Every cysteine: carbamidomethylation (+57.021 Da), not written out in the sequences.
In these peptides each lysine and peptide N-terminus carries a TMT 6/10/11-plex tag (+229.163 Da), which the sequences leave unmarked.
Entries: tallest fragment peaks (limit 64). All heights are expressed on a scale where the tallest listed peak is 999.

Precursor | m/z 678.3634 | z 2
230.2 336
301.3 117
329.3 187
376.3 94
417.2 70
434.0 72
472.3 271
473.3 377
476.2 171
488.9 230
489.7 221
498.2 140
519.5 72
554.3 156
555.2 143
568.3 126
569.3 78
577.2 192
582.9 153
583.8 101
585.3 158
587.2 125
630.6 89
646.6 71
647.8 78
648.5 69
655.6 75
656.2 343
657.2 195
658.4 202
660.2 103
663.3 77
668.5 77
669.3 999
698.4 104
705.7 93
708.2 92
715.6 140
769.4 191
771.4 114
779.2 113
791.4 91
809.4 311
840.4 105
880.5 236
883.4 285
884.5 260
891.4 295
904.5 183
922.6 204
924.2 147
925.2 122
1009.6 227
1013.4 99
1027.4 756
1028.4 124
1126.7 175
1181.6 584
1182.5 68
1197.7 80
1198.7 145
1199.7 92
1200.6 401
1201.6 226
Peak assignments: precursor-H2O++ (669.3) | y(9) (1027.4) | b(9) (1181.6) | b(5) (809.4) | y(8) (880.5) | b(7) (1009.6) | b(6) (922.6) | b(3) (577.2) | b(1) (329.3) | b(6)-H2O (904.5) | b(2) (476.2) | y(9) isotope (1028.4) | a(1) (301.3) | b(5)-H2O (791.4) | y(4)-NH3 (417.2) | y(6) (648.5) | b(9) isotope (1182.5)
Matches: {"VFTMTISGDR": "confident, 99%"}
Elemental formula: C56[13C]4H99N14[15N]O18S | Backbone bonds with an ion: 8 of 9 | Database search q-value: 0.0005 | Order not shown by the fragments: G8-D9

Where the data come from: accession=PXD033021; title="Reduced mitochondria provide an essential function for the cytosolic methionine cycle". Species sampled: Paratrimastix pyriformis. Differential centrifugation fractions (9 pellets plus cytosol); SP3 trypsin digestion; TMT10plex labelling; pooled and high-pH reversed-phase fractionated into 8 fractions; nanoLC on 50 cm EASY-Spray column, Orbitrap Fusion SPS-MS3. The sample: material: cells; tmt channels: differential centrifugation subcellular fractions (LOPIT). Protein cleavage by trypsin. Fragment spectra were generated by CID and measured on Orbitrap Fusion. Fragment tolerance: 0.5 m/z.